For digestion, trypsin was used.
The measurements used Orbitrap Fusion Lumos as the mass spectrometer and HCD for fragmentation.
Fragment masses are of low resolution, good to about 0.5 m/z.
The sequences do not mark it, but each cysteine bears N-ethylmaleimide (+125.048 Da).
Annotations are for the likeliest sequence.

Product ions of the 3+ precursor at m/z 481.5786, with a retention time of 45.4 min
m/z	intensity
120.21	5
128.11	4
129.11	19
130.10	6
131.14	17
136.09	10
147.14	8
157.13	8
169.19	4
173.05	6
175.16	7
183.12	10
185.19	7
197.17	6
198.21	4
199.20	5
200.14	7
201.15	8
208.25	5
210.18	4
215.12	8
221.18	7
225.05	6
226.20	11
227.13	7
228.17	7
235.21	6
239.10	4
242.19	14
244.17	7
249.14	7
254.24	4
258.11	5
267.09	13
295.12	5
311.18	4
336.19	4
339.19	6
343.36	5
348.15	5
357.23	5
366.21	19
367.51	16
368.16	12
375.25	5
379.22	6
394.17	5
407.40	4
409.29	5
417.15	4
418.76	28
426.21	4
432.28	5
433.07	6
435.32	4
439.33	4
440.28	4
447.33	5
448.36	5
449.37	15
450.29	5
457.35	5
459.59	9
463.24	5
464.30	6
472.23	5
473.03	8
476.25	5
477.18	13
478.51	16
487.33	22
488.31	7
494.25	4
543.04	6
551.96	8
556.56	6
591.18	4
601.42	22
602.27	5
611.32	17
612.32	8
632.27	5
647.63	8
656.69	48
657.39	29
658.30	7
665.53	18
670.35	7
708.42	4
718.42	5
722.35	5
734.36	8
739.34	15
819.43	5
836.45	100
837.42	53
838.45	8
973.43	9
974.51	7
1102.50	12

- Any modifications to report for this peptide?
  None to report.

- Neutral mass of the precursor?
  Neutral mass = 3 × (m/z − 1.00728) = 1441.714 Da.

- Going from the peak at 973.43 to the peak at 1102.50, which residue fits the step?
  The difference is 129.07, which corresponds to glutamate (E), residue mass 129.04.

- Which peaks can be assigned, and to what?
  y1	175.16
y3	379.22
y5	611.32
y6	739.34
y7	836.45
y7 2+	418.76
y8	973.43
y8 2+	487.33
y9	1102.50
y9 2+	551.96
y9 3+	368.16
y10 2+	601.42
y11 2+	665.53
b2	242.19
y1-H2O	157.13
y2-NH3	215.12
y4-NH3	463.24
y11-H2O 2+ or y11-NH3 2+	656.69
y5 13C	612.32
y7 13C	837.42

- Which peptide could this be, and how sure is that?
  IQVEHPQMTFGR
Certainty: confident, 99%

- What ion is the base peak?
  The ion observed at m/z 836.45 is y7. It represents the last 7 residues (PQMTFGR), charge 1+.